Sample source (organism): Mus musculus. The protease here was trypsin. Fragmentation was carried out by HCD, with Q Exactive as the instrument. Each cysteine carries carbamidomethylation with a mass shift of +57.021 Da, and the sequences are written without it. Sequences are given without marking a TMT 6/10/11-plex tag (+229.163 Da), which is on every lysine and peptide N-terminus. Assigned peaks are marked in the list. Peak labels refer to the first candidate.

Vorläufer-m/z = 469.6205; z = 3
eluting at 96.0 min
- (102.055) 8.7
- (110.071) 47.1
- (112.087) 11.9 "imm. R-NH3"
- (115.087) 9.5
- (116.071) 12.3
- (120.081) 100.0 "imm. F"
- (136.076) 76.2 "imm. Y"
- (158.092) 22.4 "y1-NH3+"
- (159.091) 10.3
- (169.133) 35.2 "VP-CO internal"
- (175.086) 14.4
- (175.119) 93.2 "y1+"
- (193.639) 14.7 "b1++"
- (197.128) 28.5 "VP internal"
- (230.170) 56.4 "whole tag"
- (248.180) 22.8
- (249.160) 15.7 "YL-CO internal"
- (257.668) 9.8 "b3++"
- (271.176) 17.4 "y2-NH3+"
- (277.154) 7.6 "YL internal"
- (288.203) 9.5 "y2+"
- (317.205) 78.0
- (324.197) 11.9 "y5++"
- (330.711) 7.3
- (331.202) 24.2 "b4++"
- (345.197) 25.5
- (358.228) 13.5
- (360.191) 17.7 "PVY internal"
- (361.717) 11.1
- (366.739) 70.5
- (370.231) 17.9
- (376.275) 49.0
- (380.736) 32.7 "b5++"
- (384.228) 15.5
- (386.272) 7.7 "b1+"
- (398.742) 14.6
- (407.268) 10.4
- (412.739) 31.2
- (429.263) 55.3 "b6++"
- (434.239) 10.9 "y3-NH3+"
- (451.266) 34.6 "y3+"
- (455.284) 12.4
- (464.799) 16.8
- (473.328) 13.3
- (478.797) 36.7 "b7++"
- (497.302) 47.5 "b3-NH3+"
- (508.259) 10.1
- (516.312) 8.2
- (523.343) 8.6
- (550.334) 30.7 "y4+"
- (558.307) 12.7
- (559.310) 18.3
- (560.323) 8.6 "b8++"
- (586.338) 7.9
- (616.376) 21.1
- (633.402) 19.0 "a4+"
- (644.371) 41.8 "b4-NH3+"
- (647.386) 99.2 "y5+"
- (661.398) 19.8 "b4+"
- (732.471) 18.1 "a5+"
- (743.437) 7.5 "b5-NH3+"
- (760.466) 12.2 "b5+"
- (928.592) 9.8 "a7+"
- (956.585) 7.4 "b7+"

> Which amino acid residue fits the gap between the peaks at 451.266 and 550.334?
With a residue mass of 99.068, valine (V) matches the gap of 99.068.

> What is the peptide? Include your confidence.
RAGFVPVYLR (near certain, 99%)